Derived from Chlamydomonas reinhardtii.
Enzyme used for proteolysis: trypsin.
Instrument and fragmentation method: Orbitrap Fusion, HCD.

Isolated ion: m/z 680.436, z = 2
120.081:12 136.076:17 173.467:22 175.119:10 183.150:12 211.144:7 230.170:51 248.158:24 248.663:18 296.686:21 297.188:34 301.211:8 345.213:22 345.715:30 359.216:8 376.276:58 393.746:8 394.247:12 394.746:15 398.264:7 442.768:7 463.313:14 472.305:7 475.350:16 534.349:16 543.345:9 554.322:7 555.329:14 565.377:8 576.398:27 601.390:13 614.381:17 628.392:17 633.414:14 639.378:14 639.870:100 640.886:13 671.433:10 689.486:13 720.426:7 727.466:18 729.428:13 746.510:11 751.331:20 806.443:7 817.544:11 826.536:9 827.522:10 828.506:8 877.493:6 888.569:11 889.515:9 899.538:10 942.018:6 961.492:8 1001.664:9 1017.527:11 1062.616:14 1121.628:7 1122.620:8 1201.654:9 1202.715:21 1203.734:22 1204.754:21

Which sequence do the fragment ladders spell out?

The precursor ion (m/z 680.436, charge 2+) has a neutral mass of 1358.857 Da.

In the y series, reading runs from the C-terminus and begins at water plus a proton (19.018):
y1 376.276: +357.258 = K(+229.16)
y2 463.313: +87.037 = S
y3 534.349: +71.036 = A
y4 633.414: +99.065 = V
y5 746.510: +113.096 = L/I
y6 817.544: +71.034 = A
y7 888.569: +71.025 = A
y8 1001.664: +113.095 = L/I
From the last y ion to the intact peptide (MH+): 358.20 = E with the terminal +229.16

b ladder, starting at 1.007 for a proton, read from the N-terminus:
b1 359.216: +358.209 = E with the terminal +229.16
b2 472.305: +113.089 = L/I
b3 543.345: +71.040 = A
b4 614.381: +71.036 = A
b5 727.466: +113.085 = L/I
b6 826.536: +99.070 = V
How far from the last b ion to MH+ minus water? 515.32 = an unread stretch

Sequence matched: [+229.1629]-ELAALVASK[+229.1629] (theoretical mass 1358.854 Da). Telling L from I takes more than these masses.

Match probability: 0.99
Annotation: 376.276 [y_1], 727.466 [b_5], 614.381 [b_4], 534.349 [y_3], 463.313 [y_2], 633.414 [y_4], 746.510 [y_5], 888.569 [y_7], 817.544 [y_6], 671.433 [prec-H2O++], 543.345 [b_3], 826.536 [b_6], 1001.664 [y_8], 359.216 [b_1], 472.305 [b_2]